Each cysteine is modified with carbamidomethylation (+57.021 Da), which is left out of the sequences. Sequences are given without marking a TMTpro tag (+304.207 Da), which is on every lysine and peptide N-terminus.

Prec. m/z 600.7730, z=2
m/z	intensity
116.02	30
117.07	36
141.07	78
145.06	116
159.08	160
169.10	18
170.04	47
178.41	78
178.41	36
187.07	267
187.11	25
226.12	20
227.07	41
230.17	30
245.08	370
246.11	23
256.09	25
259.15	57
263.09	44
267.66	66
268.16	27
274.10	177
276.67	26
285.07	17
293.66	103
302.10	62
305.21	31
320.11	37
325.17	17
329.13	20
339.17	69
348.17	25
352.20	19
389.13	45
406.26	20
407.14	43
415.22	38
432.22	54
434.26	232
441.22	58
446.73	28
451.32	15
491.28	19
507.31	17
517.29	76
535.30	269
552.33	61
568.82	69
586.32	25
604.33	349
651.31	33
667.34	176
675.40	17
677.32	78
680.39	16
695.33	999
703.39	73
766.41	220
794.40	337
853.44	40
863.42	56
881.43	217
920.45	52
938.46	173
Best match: ETCVSGED [99%]
Modifications: only the fixed ones | Calculated monoisotopic mass: 1199.5301 Da | Precursor error: +1.1 ppm | Share of listed intensity explained: 72% | Bonds covered: 6 of 7 | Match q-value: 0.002 | From protein: A-kinase anchor protein 12 (AKAP12, Q02952) | Position in protein: 468-475 | Organism: Homo sapiens | Precursor neutral mass: 1199.531 Da | Specificity: one end was not made by the enzyme
Ions assigned:
int SG-CO 117.07
int SG 145.06
int GE-CO 159.08
int VS-H2O 169.10
int GE 187.07
int VS 187.11
y2-H2O 245.08
int SGE-H2O 256.09
y2 263.09
int SGE 274.10
y3-H2O 302.10
intact tag 305.21
y3 320.11
y4-H2O 389.13
a1 406.26
y4 407.14
b1 434.26
a2 507.31
b2-H2O 517.29
b2 535.30
a3 667.34
b3-H2O 677.32
b3 695.33
a4 766.41
b4 794.40
a5 853.44
b5-H2O 863.42
b5 881.43
b6-H2O 920.45
b6 938.46

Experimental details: Species of origin: Homo sapiens. The sample: strain: HCT116; material: cell lysate; extract: soluble fraction after 48-58 °C heat gradient; multiplexed treatments: water control, O-acetyl-ADP-ribose, ADP-ribose, nicotinamide, NAD, AMP (1 mM each). Proteins were subjected to digestion with trypsin. The instrument in this experiment was Orbitrap Fusion Lumos; ions were fragmented by HCD.